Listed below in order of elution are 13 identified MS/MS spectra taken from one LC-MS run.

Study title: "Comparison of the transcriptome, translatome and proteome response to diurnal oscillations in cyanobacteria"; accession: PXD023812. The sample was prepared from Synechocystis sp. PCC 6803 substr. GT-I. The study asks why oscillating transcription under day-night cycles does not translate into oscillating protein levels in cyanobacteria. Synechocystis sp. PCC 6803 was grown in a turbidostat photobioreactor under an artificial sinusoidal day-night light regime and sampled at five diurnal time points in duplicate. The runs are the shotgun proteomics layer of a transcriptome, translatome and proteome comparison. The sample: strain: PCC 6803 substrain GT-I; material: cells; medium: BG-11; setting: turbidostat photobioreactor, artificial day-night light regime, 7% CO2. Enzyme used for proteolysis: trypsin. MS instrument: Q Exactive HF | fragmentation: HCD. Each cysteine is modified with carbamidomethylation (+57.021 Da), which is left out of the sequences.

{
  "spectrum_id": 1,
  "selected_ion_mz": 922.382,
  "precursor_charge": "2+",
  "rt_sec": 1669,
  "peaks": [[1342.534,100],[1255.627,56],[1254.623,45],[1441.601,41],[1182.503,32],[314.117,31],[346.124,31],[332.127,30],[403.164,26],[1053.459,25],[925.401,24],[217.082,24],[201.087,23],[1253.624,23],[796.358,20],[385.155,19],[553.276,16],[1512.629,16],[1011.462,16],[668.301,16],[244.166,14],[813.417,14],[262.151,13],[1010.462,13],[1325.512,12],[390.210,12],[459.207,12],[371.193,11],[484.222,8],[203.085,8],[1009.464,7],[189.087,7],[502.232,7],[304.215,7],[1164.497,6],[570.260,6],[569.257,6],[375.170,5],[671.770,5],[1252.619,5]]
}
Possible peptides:
* EAMAVCEQEQDYQSR - 99%
Elemental formula: C73H114N22O30S2 | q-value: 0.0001 | Neutral mass: 1842.749 Da
Ions assigned: y2 (262.151), y3 (390.210), y4 (553.276), y5 (668.301), y6 (796.358), y7 (925.401), y8 (1053.459), y9 (1182.503), y10 (1342.534), y10²⁺ (671.770), y11 (1441.601), y12 (1512.629), b2 (201.087), b3 (332.127), b4 (403.164), b5 (502.232), y9-H2O (1164.497), y10-NH3 (1325.512), b3-H2O (314.117), b4-H2O (385.155), b5-H2O (484.222), a4 (375.170), internal AM (203.085)

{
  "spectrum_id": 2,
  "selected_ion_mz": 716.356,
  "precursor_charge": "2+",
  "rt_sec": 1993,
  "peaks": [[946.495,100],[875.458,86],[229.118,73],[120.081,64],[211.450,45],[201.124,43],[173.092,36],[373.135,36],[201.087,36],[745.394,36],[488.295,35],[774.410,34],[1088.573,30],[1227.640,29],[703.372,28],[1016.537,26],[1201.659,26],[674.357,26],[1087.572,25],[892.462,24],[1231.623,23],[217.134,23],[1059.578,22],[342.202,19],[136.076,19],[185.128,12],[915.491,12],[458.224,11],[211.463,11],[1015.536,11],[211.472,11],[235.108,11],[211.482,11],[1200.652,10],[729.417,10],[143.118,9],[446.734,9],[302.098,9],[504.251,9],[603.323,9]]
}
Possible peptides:
* AEGDLATANEALTR - 90%
Elemental formula: C58H98N18O24 | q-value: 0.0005 | Neutral mass: 1430.697 Da
Ions assigned: y6 (703.372), y7 (774.410), y8 (875.458), y9 (946.495), y10 (1059.578), y12 (1231.623), b2 (201.087), b4 (373.135), a2 (173.092), internal EGD (302.098)

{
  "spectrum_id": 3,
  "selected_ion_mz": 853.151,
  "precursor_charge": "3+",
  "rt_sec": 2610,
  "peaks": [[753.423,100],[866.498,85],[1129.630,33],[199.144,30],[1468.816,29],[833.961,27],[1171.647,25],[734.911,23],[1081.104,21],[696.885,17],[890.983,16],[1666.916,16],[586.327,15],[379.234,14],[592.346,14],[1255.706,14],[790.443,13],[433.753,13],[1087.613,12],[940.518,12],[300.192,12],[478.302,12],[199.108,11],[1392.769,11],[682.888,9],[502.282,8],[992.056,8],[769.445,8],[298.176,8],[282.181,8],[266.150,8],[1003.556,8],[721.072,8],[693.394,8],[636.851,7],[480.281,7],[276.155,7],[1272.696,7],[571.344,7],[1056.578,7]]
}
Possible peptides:
* VVTPPAIVNPTPVTPAHPPTPVVEK - 99%
Elemental formula: C119H193N29O33 | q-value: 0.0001 | Neutral mass: 2556.431 Da
Ions assigned: y2 (276.155), y5 (571.344), y7 (769.445), y8 (866.498), y8²⁺ (433.753), y9 (1003.556), y9²⁺ (502.282), y11 (1171.647), y11²⁺ (586.327), y12 (1272.696), y12²⁺ (636.851), y14 (1468.816), y14²⁺ (734.911), y16 (1666.916), y16²⁺ (833.961), y17²⁺ (890.983), y18²⁺ (940.518), y21²⁺ (1081.104), y22²⁺ (1129.630), y22³⁺ (753.423), b2 (199.144), b3 (300.192), y10-H2O (1056.578), b3-H2O (282.181), b4-H2O (379.234), internal TP (199.108), internal PPA (266.150), internal VTP (298.176), internal PPAIV (478.302), internal PPAIVN (592.346)

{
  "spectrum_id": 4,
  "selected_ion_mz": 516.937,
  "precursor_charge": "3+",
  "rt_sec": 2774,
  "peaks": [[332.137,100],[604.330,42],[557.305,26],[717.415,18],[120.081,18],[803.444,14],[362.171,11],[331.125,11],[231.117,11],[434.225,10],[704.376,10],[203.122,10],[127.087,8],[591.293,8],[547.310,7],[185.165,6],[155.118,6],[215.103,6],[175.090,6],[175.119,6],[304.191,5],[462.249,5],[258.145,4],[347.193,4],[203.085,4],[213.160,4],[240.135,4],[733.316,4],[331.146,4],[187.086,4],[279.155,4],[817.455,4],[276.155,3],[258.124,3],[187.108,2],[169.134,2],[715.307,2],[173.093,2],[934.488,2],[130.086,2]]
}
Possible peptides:
* AMQVDTSVLGLSAEK - 99%
Elemental formula: C65H113N17O24S | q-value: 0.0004 | Neutral mass: 1547.789 Da
Ions assigned: y2 (276.155), y3 (347.193), y4 (434.225), y5 (547.310), y6 (604.330), y7 (717.415), b2 (203.085), b3 (331.146), b7 (733.316), y1-NH3 (130.086), y2-H2O (258.145), b7-H2O (715.307), a2 (175.090)

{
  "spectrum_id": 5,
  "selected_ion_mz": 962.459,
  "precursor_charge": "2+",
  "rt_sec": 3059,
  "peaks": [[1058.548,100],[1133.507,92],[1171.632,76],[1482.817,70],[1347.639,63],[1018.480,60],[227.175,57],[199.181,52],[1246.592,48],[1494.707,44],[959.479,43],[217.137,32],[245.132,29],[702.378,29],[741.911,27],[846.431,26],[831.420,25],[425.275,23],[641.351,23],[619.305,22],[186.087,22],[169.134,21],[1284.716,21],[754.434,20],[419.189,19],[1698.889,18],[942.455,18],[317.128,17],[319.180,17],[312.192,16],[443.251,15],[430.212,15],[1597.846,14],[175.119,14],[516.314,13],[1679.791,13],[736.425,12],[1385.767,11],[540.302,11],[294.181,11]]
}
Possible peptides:
* LMGQFTIDGDNLTVDER - 99%
Elemental formula: C81H130N22O30S | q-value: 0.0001 | Neutral mass: 1922.903 Da
Ions assigned: y1 (175.119), y3 (419.189), y5 (619.305), y7 (846.431), y9 (1018.480), y10 (1133.507), y11 (1246.592), y12 (1347.639), y13 (1494.707), y15 (1679.791), b2 (245.132), b4 (430.212), a2 (217.137), internal MGQ (317.128)

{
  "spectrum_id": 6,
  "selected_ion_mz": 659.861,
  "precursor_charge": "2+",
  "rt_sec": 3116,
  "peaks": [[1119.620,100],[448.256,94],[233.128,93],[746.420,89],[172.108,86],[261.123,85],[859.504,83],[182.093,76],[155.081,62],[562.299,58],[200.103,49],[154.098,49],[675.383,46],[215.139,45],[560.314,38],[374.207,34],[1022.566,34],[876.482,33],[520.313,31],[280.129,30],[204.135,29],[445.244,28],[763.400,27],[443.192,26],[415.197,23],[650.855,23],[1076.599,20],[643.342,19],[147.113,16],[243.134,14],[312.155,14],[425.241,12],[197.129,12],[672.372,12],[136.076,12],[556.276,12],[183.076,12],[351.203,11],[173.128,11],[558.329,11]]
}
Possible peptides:
* QAPYLAINPFGK - 99%
Elemental formula: C63H95N15O16 | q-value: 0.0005 | Neutral mass: 1317.707 Da
Ions assigned: y1 (147.113), y2 (204.135), y3 (351.203), y4 (448.256), y5 (562.299), y6 (675.383), y7 (746.420), y8 (859.504), y9 (1022.566), y10 (1119.620), y10²⁺ (560.314), b2 (200.103), b2-H2O (182.093), b2-NH3 (183.076), b3-NH3 (280.129), b4-NH3 (443.192), b5-NH3 (556.276), a2 (172.108), parent-H2O²⁺ (650.855), internal PY-CO (233.128), internal PY (261.123), internal PYL (374.207), internal APYL (445.244), internal PYLAI (558.329), internal PYLAIN (672.372), imm Y (136.076)
Probable co-eluting peptide: ELSLLDQPYIK [z=2] - b2 (243.134), y4 (520.313), y6 (763.400), y7 (876.482), y9 (1076.599)

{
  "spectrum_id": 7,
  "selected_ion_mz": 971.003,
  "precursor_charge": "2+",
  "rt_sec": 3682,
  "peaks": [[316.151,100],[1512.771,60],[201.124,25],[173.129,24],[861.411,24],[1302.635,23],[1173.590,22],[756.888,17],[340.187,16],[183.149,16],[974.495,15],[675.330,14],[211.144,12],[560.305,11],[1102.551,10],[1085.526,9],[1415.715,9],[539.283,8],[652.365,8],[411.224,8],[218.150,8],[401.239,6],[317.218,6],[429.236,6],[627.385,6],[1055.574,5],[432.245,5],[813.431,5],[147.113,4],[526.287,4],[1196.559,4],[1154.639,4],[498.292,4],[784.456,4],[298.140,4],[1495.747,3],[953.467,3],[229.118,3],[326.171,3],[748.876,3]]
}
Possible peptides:
* SLDLPIEAQLWDQDVAK - 99%
Elemental formula: C87H137N21O29 | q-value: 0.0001 | Neutral mass: 1939.991 Da
Ions assigned: y1 (147.113), y2 (218.150), y3 (317.218), y4 (432.245), y5 (560.305), y6 (675.330), y7 (861.411), y8 (974.495), y9 (1102.551), y10 (1173.590), y11 (1302.635), y12 (1415.715), y13 (1512.771), y13²⁺ (756.888), y14²⁺ (813.431), b2 (201.124), b3 (316.151), b4 (429.236), b5 (526.287), y9-NH3 (1085.526), y13-NH3 (1495.747), b3-H2O (298.140), b4-H2O (411.224), a2 (173.129), a4 (401.239), a5 (498.292), internal LP-CO (183.149), internal LP (211.144), internal LD (229.118), internal DLP (326.171), internal PIE (340.187), internal PIEAQ (539.283), internal PIEAQL (652.365)

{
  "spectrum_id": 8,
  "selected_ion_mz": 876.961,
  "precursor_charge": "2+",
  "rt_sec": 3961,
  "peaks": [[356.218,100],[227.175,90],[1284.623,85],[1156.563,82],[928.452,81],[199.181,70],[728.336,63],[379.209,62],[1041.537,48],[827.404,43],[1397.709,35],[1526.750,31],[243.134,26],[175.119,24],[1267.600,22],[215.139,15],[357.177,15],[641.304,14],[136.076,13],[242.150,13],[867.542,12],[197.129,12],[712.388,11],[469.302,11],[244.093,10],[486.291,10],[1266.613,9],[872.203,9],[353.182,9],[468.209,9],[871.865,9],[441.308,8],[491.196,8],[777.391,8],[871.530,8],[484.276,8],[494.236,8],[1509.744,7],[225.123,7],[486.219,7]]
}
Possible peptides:
* ILEIQDLTVSFDGFR - 99%
Elemental formula: C80H125N19O25 | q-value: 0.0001 | Neutral mass: 1751.907 Da
Ions assigned: y1 (175.119), y3 (379.209), y4 (494.236), y5 (641.304), y6 (728.336), y7 (827.404), y8 (928.452), y9 (1041.537), y10 (1156.563), y11 (1284.623), y12 (1397.709), y13 (1526.750), b2 (227.175), b3 (356.218), b4 (469.302), b6 (712.388), y11-H2O (1266.613), y11-NH3 (1267.600), a2 (199.181), a4 (441.308), internal LT-H2O (197.129), internal LT (215.139), internal LE-H2O (225.123), internal IQ (242.150), internal LE (243.134), internal QD (244.093), internal IQD (357.177), internal LEIQ (484.276), internal EIQD (486.219)

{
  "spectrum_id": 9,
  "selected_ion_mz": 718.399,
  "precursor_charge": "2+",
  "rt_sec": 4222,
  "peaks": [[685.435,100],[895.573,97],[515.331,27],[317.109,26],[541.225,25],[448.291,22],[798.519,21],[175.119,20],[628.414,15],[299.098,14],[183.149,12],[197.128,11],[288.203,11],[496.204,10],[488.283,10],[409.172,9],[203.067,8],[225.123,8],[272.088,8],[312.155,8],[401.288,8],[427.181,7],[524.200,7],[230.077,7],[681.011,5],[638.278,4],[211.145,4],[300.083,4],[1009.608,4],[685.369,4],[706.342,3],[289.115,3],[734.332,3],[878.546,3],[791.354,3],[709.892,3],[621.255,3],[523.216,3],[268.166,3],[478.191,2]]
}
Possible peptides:
* [-17.0265]-QISDNPLGLNLLR - 99%
Elemental formula: C63H106N18O20 | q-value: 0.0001 | Neutral mass: 1434.783 Da
Ions assigned: y1 (175.119), y2 (288.203), y3 (401.288), y4 (515.331), y5 (628.414), y6 (685.435), y7 (798.519), y8 (895.573), y8²⁺ (448.291), y9 (1009.608), b2 (225.123), b3 (312.155), b4 (427.181), b5 (541.225), b6 (638.278), y8-NH3 (878.546), b4-H2O (409.172), b5-H2O (523.216), b5-NH3 (524.200), b6-NH3 (621.255), b7-NH3 (734.332), b8-NH3 (791.354), a2 (197.128), parent-NH3²⁺ (709.892), internal PL-CO (183.149), internal SD (203.067), internal PL (211.145), internal DN (230.077), internal PLG (268.166), internal SDN-H2O (299.098), internal SDN (317.109)

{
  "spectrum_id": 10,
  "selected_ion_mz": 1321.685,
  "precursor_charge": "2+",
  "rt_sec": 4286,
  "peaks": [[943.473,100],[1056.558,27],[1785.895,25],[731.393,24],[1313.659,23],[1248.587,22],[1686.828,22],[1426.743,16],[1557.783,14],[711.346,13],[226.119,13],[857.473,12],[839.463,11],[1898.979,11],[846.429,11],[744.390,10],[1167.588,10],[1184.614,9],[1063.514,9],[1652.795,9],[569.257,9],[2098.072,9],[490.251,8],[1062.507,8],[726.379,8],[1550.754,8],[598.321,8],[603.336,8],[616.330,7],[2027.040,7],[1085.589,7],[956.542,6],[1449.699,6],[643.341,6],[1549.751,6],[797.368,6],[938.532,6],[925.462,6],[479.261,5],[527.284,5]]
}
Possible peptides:
* TITTQAQIVEMLEQLPDGALDEVK - 99%
Elemental formula: C114H192N28O41S | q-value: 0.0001 | Neutral mass: 2641.355 Da
Ions assigned: y4 (490.251), y5 (603.336), y7 (731.393), y8 (846.429), y9 (943.473), y10 (1056.558), y11 (1184.614), y12 (1313.659), y13 (1426.743), y14 (1557.783), y15 (1686.828), y16 (1785.895), y17 (1898.979), y18 (2027.040), y19 (2098.072), b6 (616.330), b7 (744.390), b8 (857.473), b9 (956.542), b10 (1085.589), y9-H2O (925.462), y11-NH3 (1167.588), b5-H2O (527.284), b6-H2O (598.321), b7-H2O (726.379), b8-H2O (839.463), b9-H2O (938.532), internal PDGALD (569.257)
Probable co-eluting peptide: MTPQPGVPAEEAAAAVAAESSTGTWTTVWTDNLTDLDR [z=3] - b7 (711.346), y9 (1062.507), y10 (1248.587), y13 (1549.751)

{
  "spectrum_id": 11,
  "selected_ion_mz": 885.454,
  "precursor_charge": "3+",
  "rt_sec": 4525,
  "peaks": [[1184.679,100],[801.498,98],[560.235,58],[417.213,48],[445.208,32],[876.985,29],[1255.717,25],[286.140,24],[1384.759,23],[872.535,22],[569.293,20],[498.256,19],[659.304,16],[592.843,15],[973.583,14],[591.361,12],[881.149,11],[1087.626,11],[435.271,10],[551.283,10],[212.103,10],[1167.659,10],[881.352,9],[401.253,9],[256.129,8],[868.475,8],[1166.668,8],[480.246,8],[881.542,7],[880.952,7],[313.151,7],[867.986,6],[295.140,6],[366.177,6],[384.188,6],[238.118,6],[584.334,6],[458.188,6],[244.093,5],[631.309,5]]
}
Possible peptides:
* [-17.0265]-QYGIDVDQPGTIEAPNTAPLGVFLR - 99%
Elemental formula: C120H184N30O38 | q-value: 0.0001 | Neutral mass: 2653.340 Da
Ions assigned: y3 (435.271), y5 (591.361), y7 (801.498), y7²⁺ (401.253), y8 (872.535), y9 (973.583), y10 (1087.626), y11 (1184.679), y11²⁺ (592.843), y12 (1255.717), y13 (1384.759), y17²⁺ (876.985), b4 (445.208), b5 (560.235), b6 (659.304), y11-H2O (1166.668), y11-NH3 (1167.659), y11-NH3²⁺ (584.334), y17-H2O²⁺ (867.986), y17-NH3²⁺ (868.475), a4 (417.213), a6 (631.309), internal PN (212.103), internal PGT-H2O (238.118), internal DQ (244.093), internal PGT (256.129), internal GID (286.140), internal PNT-H2O (295.140), internal PNT (313.151), internal QPGT (384.188), internal DVDQ (458.188), internal PGTIE (498.256), internal PGTIEA (569.293)

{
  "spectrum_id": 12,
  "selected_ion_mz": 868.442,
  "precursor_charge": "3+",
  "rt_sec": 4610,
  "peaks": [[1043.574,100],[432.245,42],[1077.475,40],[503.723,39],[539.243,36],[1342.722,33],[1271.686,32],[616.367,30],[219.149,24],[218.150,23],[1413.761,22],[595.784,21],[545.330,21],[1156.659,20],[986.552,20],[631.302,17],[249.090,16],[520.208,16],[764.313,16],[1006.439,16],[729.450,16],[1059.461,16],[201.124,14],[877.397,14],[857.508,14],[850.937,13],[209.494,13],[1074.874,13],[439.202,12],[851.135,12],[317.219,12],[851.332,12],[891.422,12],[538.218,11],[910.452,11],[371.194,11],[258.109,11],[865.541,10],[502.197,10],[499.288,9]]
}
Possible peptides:
* M[+15.9949]TSTTPEIEALAADIGEQIAIDVAK - 99%
Elemental formula: C111H187N27O42S | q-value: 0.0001 | Neutral mass: 2602.304 Da
Ions assigned: y2 (218.150), y3 (317.219), y4 (432.245), y5 (545.330), y6 (616.367), y7 (729.450), y8 (857.508), y9 (986.552), y10 (1043.574), y11 (1156.659), y12 (1271.686), y13 (1342.722), y14 (1413.761), b2 (249.090), b5 (538.218), b7 (764.313), b8 (877.397), b9 (1006.439), b10 (1077.475), y2-NH3 (201.124), b5-H2O (520.208), b10-H2O (1059.461), internal EQ (258.109), internal EQI (371.194)

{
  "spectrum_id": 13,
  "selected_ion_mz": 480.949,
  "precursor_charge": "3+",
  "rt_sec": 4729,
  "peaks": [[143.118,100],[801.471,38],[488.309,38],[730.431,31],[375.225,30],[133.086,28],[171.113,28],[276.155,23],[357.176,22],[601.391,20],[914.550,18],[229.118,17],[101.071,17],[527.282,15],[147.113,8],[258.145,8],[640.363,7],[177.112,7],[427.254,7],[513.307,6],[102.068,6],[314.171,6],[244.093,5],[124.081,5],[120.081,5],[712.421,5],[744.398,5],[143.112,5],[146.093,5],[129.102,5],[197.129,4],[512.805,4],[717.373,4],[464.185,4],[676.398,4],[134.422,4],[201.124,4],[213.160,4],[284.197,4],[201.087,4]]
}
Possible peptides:
* GILDQLAEILVEK - 99%
Elemental formula: C65H113N15O21 | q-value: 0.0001 | Neutral mass: 1439.825 Da
Ions assigned: y1 (147.113), y2 (276.155), y3 (375.225), y4 (488.309), y5 (601.391), y6 (730.431), y7 (801.471), y8 (914.550), b2 (171.113), b3 (284.197), b5 (527.282), b6 (640.363), y1-H2O (129.102), y2-H2O (258.145), y6-H2O (712.421), y9-H2O²⁺ (512.805), a2 (143.118), internal AE (201.087), internal LD-CO (201.124), internal LV (213.160), internal LD (229.118), internal DQ (244.093), internal LAE (314.171), internal LDQ (357.176), internal LAEI (427.254), imm Q (101.071)